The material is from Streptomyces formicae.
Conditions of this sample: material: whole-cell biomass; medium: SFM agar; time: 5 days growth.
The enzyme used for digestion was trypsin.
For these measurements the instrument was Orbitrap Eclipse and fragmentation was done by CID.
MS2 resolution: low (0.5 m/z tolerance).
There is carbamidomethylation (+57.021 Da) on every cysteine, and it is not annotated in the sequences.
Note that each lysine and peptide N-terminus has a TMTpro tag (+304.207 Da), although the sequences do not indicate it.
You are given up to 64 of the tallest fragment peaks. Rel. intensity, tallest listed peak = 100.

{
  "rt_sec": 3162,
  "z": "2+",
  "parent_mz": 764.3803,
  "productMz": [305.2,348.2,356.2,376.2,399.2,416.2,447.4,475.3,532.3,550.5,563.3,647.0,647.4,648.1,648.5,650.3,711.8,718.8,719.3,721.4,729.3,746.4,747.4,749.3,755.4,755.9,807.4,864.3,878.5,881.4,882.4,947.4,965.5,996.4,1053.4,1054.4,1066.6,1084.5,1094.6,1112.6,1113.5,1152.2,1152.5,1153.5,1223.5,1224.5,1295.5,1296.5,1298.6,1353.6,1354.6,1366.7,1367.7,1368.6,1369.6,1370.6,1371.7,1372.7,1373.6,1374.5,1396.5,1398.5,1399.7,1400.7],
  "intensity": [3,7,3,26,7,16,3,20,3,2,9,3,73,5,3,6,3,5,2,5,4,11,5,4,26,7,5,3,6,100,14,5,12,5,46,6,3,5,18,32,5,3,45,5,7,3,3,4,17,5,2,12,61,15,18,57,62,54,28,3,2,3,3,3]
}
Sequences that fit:
1. AVGDCASFPSGR: 99%
Mods: only the fixed ones | Matched intensity: 56% | Cleavages seen: 10 of 11 | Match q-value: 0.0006 | From protein: Ferredoxin reductase (KY5_2089c, A0A291Q6J7) | Position in protein: 272-283 | Protein's organism: Streptomyces formicae | Observed mass: 1526.746 Da | Specificity: one end was not made by the enzyme | Order not fixed by the main ion series: P9-S10
Explained peaks: y4 at 416.2, y5 at 563.3, y6 at 650.3, y7 at 721.4, y8 at 881.4, y9 at 996.4, y10 at 1053.4, y11 at 1152.5, b1 at 376.2, b2 at 475.3, b3 at 532.3, b4 at 647.4, b5 at 807.4, b6 at 878.5, b7 at 965.5, b8 at 1112.6, b10 at 1296.5, b11 at 1353.6, y4-NH3 at 399.2, y8-NH3 at 864.3, b7-H2O at 947.4, b8-H2O at 1094.6, a1 at 348.2, a2 at 447.4, a8 at 1084.5, prec-H2O 2+ at 755.4, y8 13C at 882.4, y10 13C at 1054.4, b8 13C at 1113.5, y11 13C at 1153.5, b11 13C at 1354.6